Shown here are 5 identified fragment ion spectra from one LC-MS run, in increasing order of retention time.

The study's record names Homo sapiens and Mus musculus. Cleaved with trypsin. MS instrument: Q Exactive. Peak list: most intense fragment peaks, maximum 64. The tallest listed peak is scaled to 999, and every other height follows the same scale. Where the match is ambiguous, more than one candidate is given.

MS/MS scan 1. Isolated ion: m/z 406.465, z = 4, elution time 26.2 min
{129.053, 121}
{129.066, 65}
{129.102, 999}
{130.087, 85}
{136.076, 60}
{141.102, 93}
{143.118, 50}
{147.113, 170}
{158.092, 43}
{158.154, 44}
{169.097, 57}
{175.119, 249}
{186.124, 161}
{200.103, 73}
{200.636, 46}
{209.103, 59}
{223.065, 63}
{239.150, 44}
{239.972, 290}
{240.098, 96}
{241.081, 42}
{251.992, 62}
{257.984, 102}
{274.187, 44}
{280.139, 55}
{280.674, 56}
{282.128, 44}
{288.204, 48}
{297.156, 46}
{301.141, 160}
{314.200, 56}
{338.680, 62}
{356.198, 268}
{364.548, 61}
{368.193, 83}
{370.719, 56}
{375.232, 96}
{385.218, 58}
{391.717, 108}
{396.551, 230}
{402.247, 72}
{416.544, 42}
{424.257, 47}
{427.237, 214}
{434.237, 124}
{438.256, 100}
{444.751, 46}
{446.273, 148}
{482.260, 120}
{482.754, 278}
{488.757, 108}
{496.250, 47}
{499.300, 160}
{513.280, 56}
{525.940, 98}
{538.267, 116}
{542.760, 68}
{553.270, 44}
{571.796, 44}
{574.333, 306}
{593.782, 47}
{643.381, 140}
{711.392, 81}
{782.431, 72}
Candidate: GKAQQEQAAHQASLR - 0.99
Chemical formula: C66H111N25O23
Source protein: Transforming acidic coiled-coil-containing protein 2 (TACC2, O95359)
Protein positions: 2897-2911
Measured neutral mass: 1621.831 Da
Peak identities:
{129.053, 121} <?>
{129.066, 65} <?>
{129.102, 999} <?>
{130.087, 85} <?>
{136.076, 60} <?>
{141.102, 93} <?>
{143.118, 50} <?>
{147.113, 170} <?>
{158.092, 43} <y1-NH3+>
{158.154, 44} <?>
{169.097, 57} <b2-NH3+>
{175.119, 249} <y1+>
{186.124, 161} <b2+>
{200.103, 73} <?>
{200.636, 46} <?>
{209.103, 59} <?>
{223.065, 63} <?>
{239.150, 44} <b3-H2O+>
{239.972, 290} <?>
{240.098, 96} <?>
{241.081, 42} <?>
{251.992, 62} <?>
{257.984, 102} <?>
{274.187, 44} <?>
{280.139, 55} <internal-AAH>
{280.674, 56} <?>
{282.128, 44} <?>
{288.204, 48} <y2+>
{297.156, 46} <?>
{301.141, 160} <?>
{314.200, 56} <?>
{338.680, 62} <?>
{356.198, 268} <y6++>
{364.548, 61} <?>
{368.193, 83} <b4-NH3+>
{370.719, 56} <?>
{375.232, 96} <y3+>
{385.218, 58} <b4+>
{391.717, 108} <y7++>
{396.551, 230} <?>
{402.247, 72} <?>
{416.544, 42} <?>
{424.257, 47} <?>
{427.237, 214} <y8++>
{434.237, 124} <?>
{438.256, 100} <?>
{444.751, 46} <?>
{446.273, 148} <y4+>
{482.260, 120} <y9-H2O++>
{482.754, 278} <y9-NH3++>
{488.757, 108} <?>
{496.250, 47} <b5-NH3+>
{499.300, 160} <?>
{513.280, 56} <b5+>
{525.940, 98} <?>
{538.267, 116} <?>
{542.760, 68} <?>
{553.270, 44} <?>
{571.796, 44} <?>
{574.333, 306} <y5+>
{593.782, 47} <?>
{643.381, 140} <?>
{711.392, 81} <y6+>
{782.431, 72} <y7+>

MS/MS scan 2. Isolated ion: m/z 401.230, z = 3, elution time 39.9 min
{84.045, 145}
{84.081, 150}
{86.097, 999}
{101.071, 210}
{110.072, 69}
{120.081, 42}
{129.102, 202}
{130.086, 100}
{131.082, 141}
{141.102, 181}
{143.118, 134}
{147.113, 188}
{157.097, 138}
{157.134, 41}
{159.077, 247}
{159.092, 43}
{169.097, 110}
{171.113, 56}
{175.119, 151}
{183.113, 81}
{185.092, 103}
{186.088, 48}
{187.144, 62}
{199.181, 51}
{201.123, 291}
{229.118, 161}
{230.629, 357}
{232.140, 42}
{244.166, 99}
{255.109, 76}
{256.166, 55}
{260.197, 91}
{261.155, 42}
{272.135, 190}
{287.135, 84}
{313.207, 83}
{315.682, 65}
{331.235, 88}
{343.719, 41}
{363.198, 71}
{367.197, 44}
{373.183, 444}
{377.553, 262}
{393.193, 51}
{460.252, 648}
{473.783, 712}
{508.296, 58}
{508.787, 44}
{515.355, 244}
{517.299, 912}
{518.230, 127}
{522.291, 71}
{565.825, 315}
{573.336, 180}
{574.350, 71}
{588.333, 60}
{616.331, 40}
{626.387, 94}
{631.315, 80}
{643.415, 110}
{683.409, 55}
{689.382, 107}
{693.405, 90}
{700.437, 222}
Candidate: APSPRPGPGPLR - 0.90
Chemical formula: C53H88N18O14
Source protein: RelA-associated inhibitor (PPP1R13L, Q8WUF5)
Protein positions: 156-167
Measured neutral mass: 1200.668 Da
Peak identities:
{84.045, 145} <?>
{84.081, 150} <?>
{86.097, 999} <imm L/I>
{101.071, 210} <?>
{110.072, 69} <?>
{120.081, 42} <?>
{129.102, 202} <?>
{130.086, 100} <?>
{131.082, 141} <?>
{141.102, 181} <a2+>
{143.118, 134} <?>
{147.113, 188} <?>
{157.097, 138} <?>
{157.134, 41} <?>
{159.077, 247} <?>
{159.092, 43} <?>
{169.097, 110} <b2+>
{171.113, 56} <?>
{175.119, 151} <y1+>
{183.113, 81} <?>
{185.092, 103} <?>
{186.088, 48} <?>
{187.144, 62} <?>
{199.181, 51} <?>
{201.123, 291} <?>
{229.118, 161} <?>
{230.629, 357} <?>
{232.140, 42} <?>
{244.166, 99} <?>
{255.109, 76} <?>
{256.166, 55} <?>
{260.197, 91} <?>
{261.155, 42} <?>
{272.135, 190} <?>
{287.135, 84} <?>
{313.207, 83} <?>
{315.682, 65} <?>
{331.235, 88} <?>
{343.719, 41} <?>
{363.198, 71} <?>
{367.197, 44} <?>
{373.183, 444} <?>
{377.553, 262} <y11+++>
{393.193, 51} <?>
{460.252, 648} <?>
{473.783, 712} <y9++>
{508.296, 58} <y10-H2O++>
{508.787, 44} <y10-NH3++>
{515.355, 244} <?>
{517.299, 912} <y10++>
{518.230, 127} <?>
{522.291, 71} <?>
{565.825, 315} <y11++>
{573.336, 180} <?>
{574.350, 71} <?>
{588.333, 60} <?>
{616.331, 40} <?>
{626.387, 94} <?>
{631.315, 80} <?>
{643.415, 110} <?>
{683.409, 55} <?>
{689.382, 107} <?>
{693.405, 90} <y7+>
{700.437, 222} <?>

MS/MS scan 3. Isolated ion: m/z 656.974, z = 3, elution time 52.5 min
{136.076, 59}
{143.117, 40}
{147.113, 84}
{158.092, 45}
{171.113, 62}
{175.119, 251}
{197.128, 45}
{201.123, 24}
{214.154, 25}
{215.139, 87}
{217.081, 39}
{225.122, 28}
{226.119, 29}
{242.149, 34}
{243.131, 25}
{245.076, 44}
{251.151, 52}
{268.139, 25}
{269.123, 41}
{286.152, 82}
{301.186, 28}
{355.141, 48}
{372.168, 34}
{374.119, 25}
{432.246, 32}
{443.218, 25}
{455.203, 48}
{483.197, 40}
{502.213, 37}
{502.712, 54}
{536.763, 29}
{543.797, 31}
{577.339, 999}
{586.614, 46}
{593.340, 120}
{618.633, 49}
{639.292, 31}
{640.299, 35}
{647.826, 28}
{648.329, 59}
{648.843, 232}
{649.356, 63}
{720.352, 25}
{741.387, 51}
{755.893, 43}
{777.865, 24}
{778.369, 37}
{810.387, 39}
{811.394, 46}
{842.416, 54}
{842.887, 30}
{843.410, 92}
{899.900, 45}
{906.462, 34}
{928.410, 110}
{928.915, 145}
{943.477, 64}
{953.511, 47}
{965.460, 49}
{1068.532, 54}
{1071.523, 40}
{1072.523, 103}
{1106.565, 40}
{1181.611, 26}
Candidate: LGDEDEEIDGDTNKYKK - 0.90
Chemical formula: C82H129N21O35
Measured neutral mass: 1967.900 Da
Peak identities:
{136.076, 59} <imm Y>
{143.117, 40} <a2+>
{147.113, 84} <y1+>
{158.092, 45} <?>
{171.113, 62} <b2+>
{175.119, 251} <?>
{197.128, 45} <?>
{201.123, 24} <?>
{214.154, 25} <?>
{215.139, 87} <?>
{217.081, 39} <?>
{225.122, 28} <?>
{226.119, 29} <?>
{242.149, 34} <?>
{243.131, 25} <?>
{245.076, 44} <?>
{251.151, 52} <?>
{268.139, 25} <?>
{269.123, 41} <?>
{286.152, 82} <?>
{301.186, 28} <?>
{355.141, 48} <?>
{372.168, 34} <?>
{374.119, 25} <?>
{432.246, 32} <?>
{443.218, 25} <?>
{455.203, 48} <?>
{483.197, 40} <?>
{502.213, 37} <?>
{502.712, 54} <?>
{536.763, 29} <?>
{543.797, 31} <?>
{577.339, 999} <?>
{586.614, 46} <?>
{593.340, 120} <?>
{618.633, 49} <?>
{639.292, 31} <?>
{640.299, 35} <?>
{647.826, 28} <?>
{648.329, 59} <?>
{648.843, 232} <?>
{649.356, 63} <?>
{720.352, 25} <y12++>
{741.387, 51} <?>
{755.893, 43} <?>
{777.865, 24} <y13++>
{778.369, 37} <y13++ isotope>
{810.387, 39} <?>
{811.394, 46} <?>
{842.416, 54} <?>
{842.887, 30} <?>
{843.410, 92} <?>
{899.900, 45} <y15++>
{906.462, 34} <?>
{928.410, 110} <y16++>
{928.915, 145} <y16++ isotope>
{943.477, 64} <?>
{953.511, 47} <y8+>
{965.460, 49} <?>
{1068.532, 54} <y9+>
{1071.523, 40} <?>
{1072.523, 103} <?>
{1106.565, 40} <?>
{1181.611, 26} <y10+>

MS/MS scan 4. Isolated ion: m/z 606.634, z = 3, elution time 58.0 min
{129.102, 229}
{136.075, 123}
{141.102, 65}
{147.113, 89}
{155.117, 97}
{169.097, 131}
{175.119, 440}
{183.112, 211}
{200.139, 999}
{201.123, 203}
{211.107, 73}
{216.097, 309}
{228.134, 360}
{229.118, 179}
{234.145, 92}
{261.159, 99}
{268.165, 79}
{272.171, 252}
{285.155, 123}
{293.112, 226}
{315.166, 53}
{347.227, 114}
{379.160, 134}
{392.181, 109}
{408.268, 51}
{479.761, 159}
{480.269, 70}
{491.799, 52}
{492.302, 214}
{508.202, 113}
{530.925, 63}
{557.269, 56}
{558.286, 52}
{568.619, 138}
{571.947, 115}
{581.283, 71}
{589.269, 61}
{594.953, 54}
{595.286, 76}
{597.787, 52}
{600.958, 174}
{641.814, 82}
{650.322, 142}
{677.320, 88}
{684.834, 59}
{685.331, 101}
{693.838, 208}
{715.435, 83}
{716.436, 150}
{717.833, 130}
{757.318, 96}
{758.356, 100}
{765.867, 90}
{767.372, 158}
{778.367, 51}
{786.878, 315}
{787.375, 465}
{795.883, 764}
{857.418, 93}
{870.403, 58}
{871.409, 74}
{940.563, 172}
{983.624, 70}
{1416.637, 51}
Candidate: NLGFSPEDREENVRR - 0.90
Chemical formula: C75H120N26O27
Measured neutral mass: 1816.880 Da
Peak identities:
{129.102, 229} <?>
{136.075, 123} <?>
{141.102, 65} <?>
{147.113, 89} <?>
{155.117, 97} <?>
{169.097, 131} <?>
{175.119, 440} <y1+>
{183.112, 211} <?>
{200.139, 999} <a2+>
{201.123, 203} <?>
{211.107, 73} <b2-NH3+>
{216.097, 309} <?>
{228.134, 360} <b2+>
{229.118, 179} <?>
{234.145, 92} <?>
{261.159, 99} <?>
{268.165, 79} <?>
{272.171, 252} <?>
{285.155, 123} <b3+>
{293.112, 226} <?>
{315.166, 53} <?>
{347.227, 114} <?>
{379.160, 134} <?>
{392.181, 109} <?>
{408.268, 51} <?>
{479.761, 159} <y7++>
{480.269, 70} <?>
{491.799, 52} <?>
{492.302, 214} <?>
{508.202, 113} <?>
{530.925, 63} <y13+++>
{557.269, 56} <?>
{558.286, 52} <?>
{568.619, 138} <y14+++>
{571.947, 115} <?>
{581.283, 71} <?>
{589.269, 61} <?>
{594.953, 54} <?>
{595.286, 76} <?>
{597.787, 52} <?>
{600.958, 174} <precursor-NH3+++>
{641.814, 82} <y10-NH3++>
{650.322, 142} <y10++>
{677.320, 88} <?>
{684.834, 59} <y11-H2O++>
{685.331, 101} <y11-NH3++>
{693.838, 208} <y11++>
{715.435, 83} <?>
{716.436, 150} <?>
{717.833, 130} <?>
{757.318, 96} <?>
{758.356, 100} <?>
{765.867, 90} <?>
{767.372, 158} <y12++>
{778.367, 51} <?>
{786.878, 315} <y13-H2O++>
{787.375, 465} <y13-NH3++>
{795.883, 764} <y13++>
{857.418, 93} <?>
{870.403, 58} <?>
{871.409, 74} <?>
{940.563, 172} <?>
{983.624, 70} <?>
{1416.637, 51} <?>

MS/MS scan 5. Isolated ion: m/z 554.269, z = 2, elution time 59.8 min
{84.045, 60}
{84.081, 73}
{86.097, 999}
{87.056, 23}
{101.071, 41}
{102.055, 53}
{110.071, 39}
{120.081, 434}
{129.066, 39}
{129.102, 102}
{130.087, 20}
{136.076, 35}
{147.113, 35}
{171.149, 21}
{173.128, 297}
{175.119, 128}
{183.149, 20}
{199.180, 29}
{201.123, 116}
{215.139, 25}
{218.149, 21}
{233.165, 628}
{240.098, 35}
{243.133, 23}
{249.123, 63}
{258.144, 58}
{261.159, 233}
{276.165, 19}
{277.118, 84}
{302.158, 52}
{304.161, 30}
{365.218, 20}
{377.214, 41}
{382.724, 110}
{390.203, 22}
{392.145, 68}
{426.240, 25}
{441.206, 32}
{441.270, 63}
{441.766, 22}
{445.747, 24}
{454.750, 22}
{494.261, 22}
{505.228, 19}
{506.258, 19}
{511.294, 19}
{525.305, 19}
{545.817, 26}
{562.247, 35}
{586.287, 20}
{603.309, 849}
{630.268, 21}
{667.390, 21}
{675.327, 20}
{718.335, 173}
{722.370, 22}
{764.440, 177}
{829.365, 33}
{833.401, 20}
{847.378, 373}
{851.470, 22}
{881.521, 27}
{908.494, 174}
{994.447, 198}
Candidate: FEIDEVNNK - 0.90
Chemical formula: C48H74N12O18
Source protein: Sodium channel protein type 8 subunit alpha (Scn8a, Q9WTU3)
Protein positions: 1363-1371
Measured neutral mass: 1106.523 Da
Peak identities:
{84.045, 60} <imm E-H2O>
{84.081, 73} <imm K-NH3>
{86.097, 999} <imm L/I>
{87.056, 23} <imm N>
{101.071, 41} <?>
{102.055, 53} <imm E>
{110.071, 39} <?>
{120.081, 434} <imm F>
{129.066, 39} <?>
{129.102, 102} <y1-H2O+>
{130.087, 20} <y1-NH3+>
{136.076, 35} <?>
{147.113, 35} <y1+>
{171.149, 21} <?>
{173.128, 297} <?>
{175.119, 128} <?>
{183.149, 20} <?>
{199.180, 29} <?>
{201.123, 116} <?>
{215.139, 25} <internal-EI-CO>
{218.149, 21} <?>
{233.165, 628} <?>
{240.098, 35} <?>
{243.133, 23} <internal-EI>
{249.123, 63} <a2+>
{258.144, 58} <?>
{261.159, 233} <?>
{276.165, 19} <?>
{277.118, 84} <b2+>
{302.158, 52} <y5++>
{304.161, 30} <?>
{365.218, 20} <?>
{377.214, 41} <?>
{382.724, 110} <?>
{390.203, 22} <b3+>
{392.145, 68} <?>
{426.240, 25} <?>
{441.206, 32} <?>
{441.270, 63} <?>
{441.766, 22} <?>
{445.747, 24} <?>
{454.750, 22} <?>
{494.261, 22} <?>
{505.228, 19} <b4+>
{506.258, 19} <?>
{511.294, 19} <?>
{525.305, 19} <?>
{545.817, 26} <?>
{562.247, 35} <?>
{586.287, 20} <y5-NH3+>
{603.309, 849} <y5+>
{630.268, 21} <?>
{667.390, 21} <?>
{675.327, 20} <?>
{718.335, 173} <y6+>
{722.370, 22} <?>
{764.440, 177} <?>
{829.365, 33} <b7-H2O+>
{833.401, 20} <?>
{847.378, 373} <b7+>
{851.470, 22} <?>
{881.521, 27} <?>
{908.494, 174} <?>
{994.447, 198} <?>